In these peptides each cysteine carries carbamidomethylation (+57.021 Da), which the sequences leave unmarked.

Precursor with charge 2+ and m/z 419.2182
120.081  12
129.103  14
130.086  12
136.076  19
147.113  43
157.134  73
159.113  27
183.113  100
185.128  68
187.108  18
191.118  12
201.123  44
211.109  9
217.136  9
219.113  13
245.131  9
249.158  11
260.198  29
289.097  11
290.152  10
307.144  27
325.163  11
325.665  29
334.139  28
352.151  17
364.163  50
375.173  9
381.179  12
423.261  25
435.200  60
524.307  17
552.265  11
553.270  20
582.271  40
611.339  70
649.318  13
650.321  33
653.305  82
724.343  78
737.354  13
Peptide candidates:
1. IAAFAGCK	0.99
PTMs: only the fixed ones; Molecular formula: C37H60N10O10S; Calculated mass: 836.4215 Da; Precursor error: +0.5 ppm; Share of listed intensity explained: 50%; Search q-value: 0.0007; Precursor neutral mass: 836.422 Da; Order not shown by the fragments: none
Fragment assignments: imm F 120.081 | y1-H2O 129.103 | y1-NH3 130.086 | y1 147.113 | a2 157.134 | b2 185.128 | int AF-CO 191.118 | int AF 219.113 | int AGC 289.097 | y2 307.144 | y3 364.163 | y4 435.200 | y5 582.271 | y6 653.305 | y7 724.343

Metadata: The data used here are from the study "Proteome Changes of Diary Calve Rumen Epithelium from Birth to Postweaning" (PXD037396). The sample was prepared from Bos taurus. Recorded for this sample: strain: Holstein; material: rumen epithelium. The protein sample was treated with trypsin for digestion. Instrument = Q Exactive HF; fragmentation = HCD.